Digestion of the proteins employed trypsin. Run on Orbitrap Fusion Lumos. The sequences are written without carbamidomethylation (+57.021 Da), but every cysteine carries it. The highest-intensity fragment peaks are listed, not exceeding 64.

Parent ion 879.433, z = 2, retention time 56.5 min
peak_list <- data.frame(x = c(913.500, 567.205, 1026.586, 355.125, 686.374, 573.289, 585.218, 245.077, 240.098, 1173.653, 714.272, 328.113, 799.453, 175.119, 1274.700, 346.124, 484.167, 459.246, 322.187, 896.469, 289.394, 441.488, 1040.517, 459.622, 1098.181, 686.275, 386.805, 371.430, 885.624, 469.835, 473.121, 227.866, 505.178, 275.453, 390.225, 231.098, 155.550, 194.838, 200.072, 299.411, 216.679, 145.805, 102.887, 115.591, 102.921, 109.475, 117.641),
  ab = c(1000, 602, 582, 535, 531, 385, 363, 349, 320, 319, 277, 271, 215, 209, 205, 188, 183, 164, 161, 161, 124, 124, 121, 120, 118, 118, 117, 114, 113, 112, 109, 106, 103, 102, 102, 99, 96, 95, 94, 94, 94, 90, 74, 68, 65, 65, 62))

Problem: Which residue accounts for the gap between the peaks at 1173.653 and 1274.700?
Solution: The two peaks differ by 101.047; this matches threonine (T), residue mass 101.048.

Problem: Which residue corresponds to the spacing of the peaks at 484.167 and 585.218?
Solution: Gap of 101.051 observed, consistent with residue mass 101.048 for threonine (T).

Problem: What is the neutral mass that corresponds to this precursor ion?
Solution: 1756.851 Da. Working: subtract the proton mass 1.00728 from the m/z, then multiply by 2.

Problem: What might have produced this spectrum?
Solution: {"(pyro)-QQDETFINILNHFR": "confident, 99%"}

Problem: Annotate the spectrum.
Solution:
175.119: y1 +R
322.187: y2 +F
459.246: y3 +H
573.289: y4 +N
686.374: y5 +L
799.453: y6 +I
913.500: y7 +N
1026.586: y8 +I
1173.653: y9 +F
1274.700: y10 +T
240.098: b2 +(pyro)-QQ
355.125: b3 +D
484.167: b4 +E
585.218: b5 +T
896.469: y7-NH3
567.205: b5-H2O
714.272: b6-H2O
231.098: ET internal
245.077: DE internal
328.113: DET-H2O internal
346.124: DET internal

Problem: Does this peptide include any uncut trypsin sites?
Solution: None present.

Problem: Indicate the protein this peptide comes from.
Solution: DNA repair and recombination protein, putative helicase (PI172_0456, A0AAD1BGE5), residues 197 to 210 (not unique: other genes encoding it, 13).

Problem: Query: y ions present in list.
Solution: y1, y2, y3, y4, y5, y6, y7, y8, y9 and y10.

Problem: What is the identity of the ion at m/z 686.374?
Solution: The annotation at m/z 686.374 is y5, which stands for the last 5 residues (LNHFR), charge 1+.